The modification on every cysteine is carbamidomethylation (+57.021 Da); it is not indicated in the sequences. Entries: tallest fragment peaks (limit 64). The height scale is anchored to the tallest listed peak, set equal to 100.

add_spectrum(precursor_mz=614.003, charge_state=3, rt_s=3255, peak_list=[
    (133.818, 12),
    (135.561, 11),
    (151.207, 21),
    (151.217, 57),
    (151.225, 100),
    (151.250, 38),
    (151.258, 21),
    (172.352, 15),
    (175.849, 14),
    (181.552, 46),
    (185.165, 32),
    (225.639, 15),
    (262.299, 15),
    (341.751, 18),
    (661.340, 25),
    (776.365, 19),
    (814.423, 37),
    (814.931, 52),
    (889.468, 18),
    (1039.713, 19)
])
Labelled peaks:
y5: 661.340
y6 +D: 776.365
y7 +L: 889.468
y14++: 814.423
a2: 185.165
y14++ 13C: 814.931
First choice: VLPEKLGVDLDAQTWR (prob. 0.90)
Mods: none; Elemental formula: C83H134N22O25; Monoisotopic mass: 1838.9890 Da; Share of listed intensity explained: 31%; Bond coverage: 4 of 15; From protein: Trifunctional purine biosynthetic protein adenosine-3 (GART, P22102); Residues: 693-708

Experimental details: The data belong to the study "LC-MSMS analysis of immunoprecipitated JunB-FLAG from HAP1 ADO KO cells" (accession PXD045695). The biological source of the sample is Homo sapiens. Experimental condition: strain: HAP1; material: cells; genotype: ADO knockout, transfected with JUNB-FLAG plasmid; health: chronic myelogenous leukemia derived cell line; treatment: non-targeting control siRNA; dose: 25 nM siRNA; medium: IMDM; extract: JUNB-FLAG immunoprecipitation (Flag-Trap), Arg-C digest. Instrument = Orbitrap Eclipse; fragmentation = HCD.